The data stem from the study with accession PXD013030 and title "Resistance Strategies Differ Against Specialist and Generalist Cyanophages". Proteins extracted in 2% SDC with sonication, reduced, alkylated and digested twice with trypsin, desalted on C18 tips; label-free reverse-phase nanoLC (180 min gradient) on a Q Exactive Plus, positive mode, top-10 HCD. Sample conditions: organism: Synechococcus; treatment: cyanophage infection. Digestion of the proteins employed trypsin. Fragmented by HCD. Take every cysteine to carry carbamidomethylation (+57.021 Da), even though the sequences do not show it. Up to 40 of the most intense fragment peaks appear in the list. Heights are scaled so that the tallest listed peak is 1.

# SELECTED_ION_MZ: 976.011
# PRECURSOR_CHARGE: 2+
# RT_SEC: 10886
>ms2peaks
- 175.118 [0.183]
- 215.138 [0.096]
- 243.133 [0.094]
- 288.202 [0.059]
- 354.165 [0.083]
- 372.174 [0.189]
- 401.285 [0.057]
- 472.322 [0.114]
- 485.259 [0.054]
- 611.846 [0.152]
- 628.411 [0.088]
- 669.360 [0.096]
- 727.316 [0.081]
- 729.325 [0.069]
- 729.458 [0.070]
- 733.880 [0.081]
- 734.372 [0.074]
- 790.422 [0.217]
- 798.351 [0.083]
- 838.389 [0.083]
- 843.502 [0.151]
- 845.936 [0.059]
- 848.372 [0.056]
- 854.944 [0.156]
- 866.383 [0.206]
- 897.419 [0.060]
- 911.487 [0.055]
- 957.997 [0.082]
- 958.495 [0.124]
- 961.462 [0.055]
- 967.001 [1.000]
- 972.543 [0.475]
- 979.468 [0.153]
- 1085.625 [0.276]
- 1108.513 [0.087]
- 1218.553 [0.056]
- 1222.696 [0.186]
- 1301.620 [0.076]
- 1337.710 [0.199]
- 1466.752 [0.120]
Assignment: EIELEDHIENTGVALIR (confidence 99%)
Theoretical neutral mass: 1950.0058 Da | Matched intensity: 85% | Bond coverage: 15 of 16 | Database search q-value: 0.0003
Assignments: 175.118 [y1], 215.138 [a2], 243.133 [b2], 288.202 [y2], 354.165 [b3-H2O], 372.174 [b3], 401.285 [y3], 472.322 [y4], 485.259 [b4], 611.846 [y11++], 628.411 [y6], 669.360 [y12++], 729.325 [b6], 729.458 [y7], 733.880 [y13++], 790.422 [y14++], 838.389 [a7], 843.502 [y8], 845.936 [y15-H2O++], 848.372 [b7-H2O], 854.944 [y15++], 866.383 [b7], 911.487 [y16++], 961.462 [b8-H2O], 967.001 [prec-H2O++], 972.543 [y9], 979.468 [b8], 1085.625 [y10], 1108.513 [b9], 1337.710 [y12], 1466.752 [y13]